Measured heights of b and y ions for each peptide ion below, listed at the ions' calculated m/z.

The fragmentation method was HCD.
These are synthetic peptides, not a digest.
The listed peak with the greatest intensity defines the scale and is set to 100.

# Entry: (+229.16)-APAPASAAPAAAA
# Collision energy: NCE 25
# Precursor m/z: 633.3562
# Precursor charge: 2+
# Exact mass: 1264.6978
795.456(100) = b7
471.256(19) = y6
724.419(11) = b6
469.297(10) = b3
161.092(6) = y2
963.546(5) = b9
1034.583(5) = b10
232.129(3) = y3
301.207(3) = b1
1105.620(3) = b11
303.166(2) = y4
400.219(2) = y5
542.293(2) = y7
797.415(1) = y10
$$$$

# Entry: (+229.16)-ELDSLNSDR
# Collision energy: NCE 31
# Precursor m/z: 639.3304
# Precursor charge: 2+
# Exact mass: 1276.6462
691.337(100) = y6
587.324(97) = b3
175.119(89) = y1
1103.542(76) = b8
919.448(25) = y8
787.440(24) = b5
674.356(23) = b4
359.213(22) = b1
901.483(16) = b6
806.364(12) = y7
472.297(9) = b2
988.515(8) = b7
604.305(4) = y5
290.146(3) = y2
491.221(3) = y4
377.178(2) = y3
$$$$

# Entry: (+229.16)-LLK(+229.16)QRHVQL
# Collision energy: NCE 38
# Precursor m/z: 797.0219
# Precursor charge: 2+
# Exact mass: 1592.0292
731.475(100) = b8++
343.254(85) = b1
549.382(76) = b5++
667.445(76) = b7++
617.911(73) = b6++
1250.789(69) = y8
1137.705(50) = y7
780.448(35) = y6
496.288(28) = y4
813.596(24) = b3
456.338(23) = b2
625.898(23) = y8++
652.389(23) = y5
1097.756(18) = b5
569.356(16) = y7++
$$$$

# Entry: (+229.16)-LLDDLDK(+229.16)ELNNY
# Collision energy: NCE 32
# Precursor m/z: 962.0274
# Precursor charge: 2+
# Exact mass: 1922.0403
871.490(100) = b11++
914.503(89) = b6
814.469(86) = b10++
686.392(79) = b4
571.365(75) = b3
700.906(75) = b8++
1009.552(74) = y6
757.448(56) = b9++
343.254(46) = b1
1237.663(42) = y8
1352.690(39) = y9
456.338(26) = b2
1580.801(26) = y11
636.384(21) = b7++
1467.716(21) = y10
1124.578(15) = y7
799.476(12) = b5
1400.804(9) = b8
1513.888(5) = b9
1271.761(3) = b7
296.124(2) = y2
410.167(2) = y3
1627.931(2) = b10
523.251(1) = y4
$$$$

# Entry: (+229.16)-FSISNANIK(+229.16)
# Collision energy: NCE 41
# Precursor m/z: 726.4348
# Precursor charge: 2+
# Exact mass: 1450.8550
464.271(100) = b2
376.276(69) = y1
377.239(68) = b1
778.430(37) = b5
577.355(32) = b3
664.387(31) = b4
963.510(28) = b7
489.360(27) = y2
603.403(22) = y3
849.467(20) = b6
674.440(17) = y4
875.515(17) = y6
788.483(9) = y5
1075.631(6) = y8
1076.594(6) = b8
988.599(4) = y7
$$$$

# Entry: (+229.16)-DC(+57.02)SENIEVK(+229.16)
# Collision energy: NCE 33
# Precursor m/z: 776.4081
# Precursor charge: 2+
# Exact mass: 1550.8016
376.276(100) = y1
475.344(63) = y2
345.197(57) = b1
604.387(36) = y3
835.345(23) = b5
1077.472(23) = b7
721.302(19) = b4
505.228(18) = b2
948.429(16) = b6
831.514(14) = y5
717.471(12) = y4
1176.540(12) = b8
592.260(11) = b3
1207.619(7) = y8
1047.588(6) = y7
960.556(4) = y6
$$$$

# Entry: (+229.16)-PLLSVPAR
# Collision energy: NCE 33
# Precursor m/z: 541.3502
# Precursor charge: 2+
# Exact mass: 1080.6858
175.119(100) = y1
739.492(59) = b5
640.423(55) = b4
440.307(36) = b2
529.309(35) = y5
553.391(35) = b3
907.581(31) = b7
642.393(25) = y6
343.209(23) = y3
755.477(11) = y7
442.277(6) = y4
836.544(3) = b6
$$$$